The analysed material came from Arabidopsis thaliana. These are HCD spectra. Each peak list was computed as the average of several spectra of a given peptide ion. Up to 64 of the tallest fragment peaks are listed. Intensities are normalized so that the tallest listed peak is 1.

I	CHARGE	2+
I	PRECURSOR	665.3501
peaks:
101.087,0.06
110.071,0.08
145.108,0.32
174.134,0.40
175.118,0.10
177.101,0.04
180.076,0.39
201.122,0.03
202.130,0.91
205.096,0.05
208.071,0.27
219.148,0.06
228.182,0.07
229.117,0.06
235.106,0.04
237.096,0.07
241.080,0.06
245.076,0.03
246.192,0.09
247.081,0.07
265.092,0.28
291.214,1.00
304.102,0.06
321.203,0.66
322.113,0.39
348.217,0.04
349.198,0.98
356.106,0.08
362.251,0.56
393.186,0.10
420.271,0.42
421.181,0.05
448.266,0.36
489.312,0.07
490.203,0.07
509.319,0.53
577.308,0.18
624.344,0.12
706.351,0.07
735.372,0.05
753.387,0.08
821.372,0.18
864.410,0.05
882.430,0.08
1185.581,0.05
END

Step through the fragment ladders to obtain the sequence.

In neutral form, the 2+ precursor at m/z 665.3501 has a mass of 1328.686 Da.

y ladder from the C-terminus, baseline water + proton = 19.018:
y1 291.214: +272.196 = K(+144.10)
y2 362.251: +71.037 = A
y3 509.319: +147.068 = F
y4 624.344: +115.025 = D
y5 753.387: +129.043 = E
y6 882.430: +129.043 = E
From the last y ion to the whole peptide (MH+): 447.26 = maybe F + R, after taking off the terminal +144.10; order not shown

b ladder (N-terminus first), start = proton (1.007):
b1 202.130: +201.123 = G with the terminal +144.10
b2 349.198: +147.068 = F
b3 448.266: +99.068 = V
b4 577.308: +129.042 = E
b5 706.351: +129.043 = E
b6 821.372: +115.021 = D
The whole peptide (MH+ - H2O) lies 490.31 above the last b ion, matching a stretch of undetermined residues

Peptide: (itraq4)-GFVEEDFAK(itraq4) | calculated mass: 1328.686 Da.

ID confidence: 99%
Peak labels: [(291.214, "y1"), (362.251, "y2"), (509.319, "y3"), (624.344, "y4"), (753.387, "y5"), (882.430, "y6"), (202.130, "b1"), (349.198, "b2"), (448.266, "b3"), (577.308, "b4"), (706.351, "b5"), (821.372, "b6"), (735.372, "y5-H2O"), (174.134, "a1"), (321.203, "a2"), (420.271, "a3"), (201.122, "VE-CO internal"), (229.117, "VE internal"), (245.076, "ED internal"), (145.108, "intact tag")]